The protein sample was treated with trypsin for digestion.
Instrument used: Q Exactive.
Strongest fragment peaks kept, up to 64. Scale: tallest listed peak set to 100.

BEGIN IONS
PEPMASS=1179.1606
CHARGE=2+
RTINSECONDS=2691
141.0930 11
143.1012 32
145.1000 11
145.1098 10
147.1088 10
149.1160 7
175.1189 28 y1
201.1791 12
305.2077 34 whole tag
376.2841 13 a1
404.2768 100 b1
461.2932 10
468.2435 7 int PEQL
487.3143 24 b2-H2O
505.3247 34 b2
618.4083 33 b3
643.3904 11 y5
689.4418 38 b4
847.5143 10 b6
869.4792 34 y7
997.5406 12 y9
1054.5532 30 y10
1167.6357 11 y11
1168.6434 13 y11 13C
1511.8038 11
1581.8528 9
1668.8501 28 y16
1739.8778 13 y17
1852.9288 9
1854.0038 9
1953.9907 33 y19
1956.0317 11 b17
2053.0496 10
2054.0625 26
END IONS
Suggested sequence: [+304.2054]-VTLASASQQLGGAPEQLVQR [99%]
Mods: an iTRAQ 8-plex tag on the N-terminus
Elemental formula: C94[13C]7H173N30[15N]O33
Calculated monoisotopic mass: 2356.3017 Da
Mass error: +2.1 ppm
Intensity explained: 74%
Backbone bonds with an ion: 12 of 19
Neutral mass: 2356.307 Da
Residues the ladder does not order: S5-A6, S7-Q9, G12-A13, P14-E15, Q16-L17, V18-Q19